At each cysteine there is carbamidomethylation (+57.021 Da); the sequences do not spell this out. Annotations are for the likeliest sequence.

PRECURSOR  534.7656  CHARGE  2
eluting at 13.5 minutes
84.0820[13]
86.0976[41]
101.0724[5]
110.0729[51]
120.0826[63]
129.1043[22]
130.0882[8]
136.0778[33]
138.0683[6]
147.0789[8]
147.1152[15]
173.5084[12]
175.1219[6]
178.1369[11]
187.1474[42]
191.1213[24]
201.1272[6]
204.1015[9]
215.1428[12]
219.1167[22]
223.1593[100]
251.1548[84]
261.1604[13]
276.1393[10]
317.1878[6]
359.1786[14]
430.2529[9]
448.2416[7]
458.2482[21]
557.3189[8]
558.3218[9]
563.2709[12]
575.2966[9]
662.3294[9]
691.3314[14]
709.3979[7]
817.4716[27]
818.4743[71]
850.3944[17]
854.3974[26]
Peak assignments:
  175.1219 y1
  448.2416 y4
  563.2709 y5
  691.3314 y6
  854.3974 y7
  215.1428 b2
  187.1474 a2
  86.0976 imm(L/I)
  101.0724 imm(Q)
  136.0778 imm(Y)
Shortlist:
1) TLYQDMAAR - 0.95
Precursor mass error: +9.0 ppm
Share of listed intensity explained: 22%
Cleavages seen: 5 of 8
From protein: Large ribosomal subunit protein eL20A (RPL20A, P0CX23)
Location: 105-113
Taxon: Saccharomyces cerevisiae
Stretches of unproven order: T1-L2, M6-A8

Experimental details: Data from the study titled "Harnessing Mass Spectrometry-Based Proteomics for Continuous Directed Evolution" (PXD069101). Sample from Saccharomyces cerevisiae. Yeast OrthoRep populations carrying the Arabidopsis methionine synthases AtMS1 or AtMS2 were continuously evolved under rising selenomethionine in methionine-free medium. Label-free untargeted proteomics compared evolved with unevolved (starter) populations of each enzyme to assess target enzyme abundance and host methionine metabolic adaptation. Proteins were proteolysed with trypsin. Precursor fragmentation: HCD.